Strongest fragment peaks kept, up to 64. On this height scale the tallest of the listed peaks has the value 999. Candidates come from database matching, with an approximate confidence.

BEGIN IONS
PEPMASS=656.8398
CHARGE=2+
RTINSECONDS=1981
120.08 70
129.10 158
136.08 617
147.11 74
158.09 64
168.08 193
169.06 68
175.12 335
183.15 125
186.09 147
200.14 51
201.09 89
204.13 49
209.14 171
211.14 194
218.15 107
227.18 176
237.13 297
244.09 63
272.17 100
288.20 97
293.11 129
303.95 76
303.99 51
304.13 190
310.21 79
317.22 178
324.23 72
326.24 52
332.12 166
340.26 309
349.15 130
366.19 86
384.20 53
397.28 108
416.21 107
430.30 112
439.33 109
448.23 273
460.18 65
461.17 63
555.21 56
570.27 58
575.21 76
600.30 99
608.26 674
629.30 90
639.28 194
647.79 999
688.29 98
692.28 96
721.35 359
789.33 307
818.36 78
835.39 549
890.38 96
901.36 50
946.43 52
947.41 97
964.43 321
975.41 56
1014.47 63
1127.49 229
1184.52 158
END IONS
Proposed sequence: LPLVTPHTQC(+47.98)R
Probability correct: 40%
Explained peaks:
* 158.09 = y1-NH3
* 175.12 = y1
* 183.15 = a2
* 211.14 = b2
* 324.23 = b3
* 555.21 = y4
* 600.30 = y10 2+
* 692.28 = y5
* 789.33 = y6
* 890.38 = y7

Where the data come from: Origin (species): Homo sapiens. Proteins were proteolysed with trypsin. MS instrument: Q Exactive HF | fragmentation: HCD.